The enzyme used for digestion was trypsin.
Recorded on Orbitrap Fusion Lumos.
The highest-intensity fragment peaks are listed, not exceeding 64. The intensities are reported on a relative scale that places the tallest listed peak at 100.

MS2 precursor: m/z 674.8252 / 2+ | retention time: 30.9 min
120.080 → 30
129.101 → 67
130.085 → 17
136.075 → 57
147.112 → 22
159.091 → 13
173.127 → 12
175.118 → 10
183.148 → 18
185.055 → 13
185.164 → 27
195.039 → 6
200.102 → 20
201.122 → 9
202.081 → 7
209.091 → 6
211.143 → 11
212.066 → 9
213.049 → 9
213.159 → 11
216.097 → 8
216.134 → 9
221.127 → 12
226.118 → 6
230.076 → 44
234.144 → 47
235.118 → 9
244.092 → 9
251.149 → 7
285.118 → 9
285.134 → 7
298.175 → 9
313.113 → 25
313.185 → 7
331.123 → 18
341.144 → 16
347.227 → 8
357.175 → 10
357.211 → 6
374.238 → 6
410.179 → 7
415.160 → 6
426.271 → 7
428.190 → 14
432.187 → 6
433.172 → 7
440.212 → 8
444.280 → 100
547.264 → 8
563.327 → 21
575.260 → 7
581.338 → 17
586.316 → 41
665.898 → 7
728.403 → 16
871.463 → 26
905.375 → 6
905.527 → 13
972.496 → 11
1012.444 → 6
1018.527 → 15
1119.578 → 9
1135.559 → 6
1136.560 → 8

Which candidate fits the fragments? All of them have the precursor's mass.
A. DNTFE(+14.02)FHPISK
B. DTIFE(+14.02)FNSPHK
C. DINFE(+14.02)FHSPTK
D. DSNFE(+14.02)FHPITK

DNTFE(+14.02)FHPISK, option A. Matched b and y ions per candidate: 12 for A, 1 for B, 1 for C and 1 for D.

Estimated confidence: fairly confident, 90%
Fragment ions: 120.080 -> imm(F) | 129.101 -> y1-H2O | 130.085 -> y1-NH3 | 147.112 -> y1 | 173.127 -> IS-CO internal | 183.148 -> PI-CO internal | 201.122 -> IS internal | 202.081 -> a2 | 211.143 -> PI internal | 212.066 -> b2-H2O | 213.049 -> b2-NH3 | 216.097 -> NT internal | 216.134 -> y2-H2O | 230.076 -> b2 | 234.144 -> y2 | 235.118 -> HP internal | 285.134 -> FH internal | 298.175 -> PIS internal | 313.113 -> b3-H2O | 331.123 -> b3 | 347.227 -> y3 | 410.179 -> E(+14.02)FH-H2O internal | 426.271 -> y4-H2O | 428.190 -> E(+14.02)FH internal | 444.280 -> y4 | 563.327 -> y5-H2O | 575.260 -> FE(+14.02)FH internal | 581.338 -> y5 | 728.403 -> y6 | 871.463 -> y7 | 905.375 -> b7 | 1018.527 -> y8 | 1119.578 -> y9